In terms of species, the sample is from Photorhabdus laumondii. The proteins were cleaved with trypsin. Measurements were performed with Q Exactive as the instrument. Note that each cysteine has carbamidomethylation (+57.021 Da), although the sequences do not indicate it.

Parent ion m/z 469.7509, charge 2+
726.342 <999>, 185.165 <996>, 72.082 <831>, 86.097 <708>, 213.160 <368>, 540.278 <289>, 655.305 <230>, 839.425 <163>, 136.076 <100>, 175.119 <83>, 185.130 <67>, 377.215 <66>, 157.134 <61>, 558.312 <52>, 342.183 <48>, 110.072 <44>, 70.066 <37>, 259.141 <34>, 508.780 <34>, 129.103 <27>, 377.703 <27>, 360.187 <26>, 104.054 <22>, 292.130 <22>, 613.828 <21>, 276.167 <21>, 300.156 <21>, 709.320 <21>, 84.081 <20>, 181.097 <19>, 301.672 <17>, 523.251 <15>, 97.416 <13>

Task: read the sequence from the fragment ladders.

At charge 2+, a precursor m/z of 469.7509 gives a neutral mass of 937.487 Da.

The y series is read from the C-terminus and starts from water plus a proton (19.018):
y1 175.119: +156.101 = R
y2 276.167: +101.048 = T
y3 377.215: +101.048 = T
y4 540.278: +163.063 = Y
y5 655.305: +115.027 = D
y6 726.342: +71.037 = A
y7 839.425: +113.083 = L/I
From the last y ion up to MH+: 99.07 = V

With a calculated mass of 937.487 Da, VLADYTTR is the matched peptide. These steps cannot tell L from I.

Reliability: almost certain, 99%
Matched peaks: 72.082 = V immonium, 86.097 = L/I immonium, 136.076 = Y immonium, 157.134 = internal-LA-CO, 175.119 = y1, 185.130 = internal-LA, 185.165 = a2, 213.160 = b2, 259.141 = y2-NH3, 276.167 = y2, 300.156 = internal-LAD, 360.187 = y3-NH3, 377.215 = y3, 523.251 = y4-NH3, 540.278 = y4, 655.305 = y5, 709.320 = y6-NH3, 726.342 = y6, 839.425 = y7